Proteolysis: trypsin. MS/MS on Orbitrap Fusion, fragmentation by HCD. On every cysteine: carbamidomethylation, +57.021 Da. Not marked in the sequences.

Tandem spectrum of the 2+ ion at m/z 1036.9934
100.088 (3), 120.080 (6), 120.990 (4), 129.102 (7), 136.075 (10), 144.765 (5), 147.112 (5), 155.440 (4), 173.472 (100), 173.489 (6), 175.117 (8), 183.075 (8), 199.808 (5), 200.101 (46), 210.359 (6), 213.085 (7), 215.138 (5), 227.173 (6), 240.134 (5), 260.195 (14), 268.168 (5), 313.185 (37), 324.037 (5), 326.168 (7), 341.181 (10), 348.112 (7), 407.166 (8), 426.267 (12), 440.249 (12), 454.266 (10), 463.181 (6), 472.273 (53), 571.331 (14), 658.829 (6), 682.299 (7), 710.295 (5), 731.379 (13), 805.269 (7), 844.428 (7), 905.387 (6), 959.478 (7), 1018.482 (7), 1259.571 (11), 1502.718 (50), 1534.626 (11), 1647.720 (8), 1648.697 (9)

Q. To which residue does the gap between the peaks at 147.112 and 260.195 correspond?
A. Measured gap 113.083 versus residue mass 113.084: a match to leucine or isoleucine (L/I).

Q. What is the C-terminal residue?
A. The residue is lysine (K).

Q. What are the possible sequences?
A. {"AQILLDCGEDNICVPDLK": "high, 90%"}

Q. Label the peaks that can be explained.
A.
472.27  y4
200.10  b2
313.19  b3
260.20  y2
731.38  y6
426.27  b4
1534.63  y13
1259.57  y11
454.27  y4-H2O
1647.72  y14
183.08  b2-NH3
129.10  y1-H2O
326.17  internal-PDL
147.11  y1

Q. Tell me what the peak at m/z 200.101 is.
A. m/z 200.101: b2, the first 2 residues (AQ), charge 1+.

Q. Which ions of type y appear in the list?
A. y1, y2, y4, y6, y11, y13 and y14.

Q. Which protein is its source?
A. Integrin alpha-5-like protein (ROHU_033381, A0A498LIQ6), residues 589 to 606.

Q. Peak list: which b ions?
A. b2, b3 and b4.